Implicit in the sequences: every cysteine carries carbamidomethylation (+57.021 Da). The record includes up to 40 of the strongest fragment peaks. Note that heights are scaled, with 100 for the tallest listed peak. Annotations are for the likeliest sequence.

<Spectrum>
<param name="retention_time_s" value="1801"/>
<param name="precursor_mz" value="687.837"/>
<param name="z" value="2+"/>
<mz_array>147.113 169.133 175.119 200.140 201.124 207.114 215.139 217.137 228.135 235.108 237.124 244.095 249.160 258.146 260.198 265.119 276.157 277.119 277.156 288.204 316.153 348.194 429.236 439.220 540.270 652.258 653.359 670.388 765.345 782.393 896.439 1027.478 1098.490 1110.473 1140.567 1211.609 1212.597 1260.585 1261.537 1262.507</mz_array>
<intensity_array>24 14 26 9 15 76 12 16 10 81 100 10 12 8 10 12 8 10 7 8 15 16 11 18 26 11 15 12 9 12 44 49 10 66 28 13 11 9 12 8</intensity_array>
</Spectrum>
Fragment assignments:
  147.113 y1
  276.157 y2
  439.220 y3
  540.270 y4
  653.359 y5
  782.393 y6
  896.439 y7
  1027.478 y8
  1140.567 y9
  1211.609 y10
  235.108 b2
  348.194 b3
  258.146 y2-H2O
  207.114 a2
  215.139 int(LT)
  237.124 int(TY-CO)
  244.095 int(NE)
  265.119 int(TY)
Likeliest peptide: YALMNELTYEK
Confidence: 99%
Next best: -
Modifications: none
Explained intensity: 64%
Cleavages seen: 10 of 10
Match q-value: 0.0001

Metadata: Experimental condition: organism: Plasmodium falciparum; strain: NF54; extract: streptavidin pull-down of biotinylated proteins; method: nanoLC-MS/MS Orbitrap Exploris 480 DDA positive mode. The protease here was trypsin. The fragmentation method was HCD.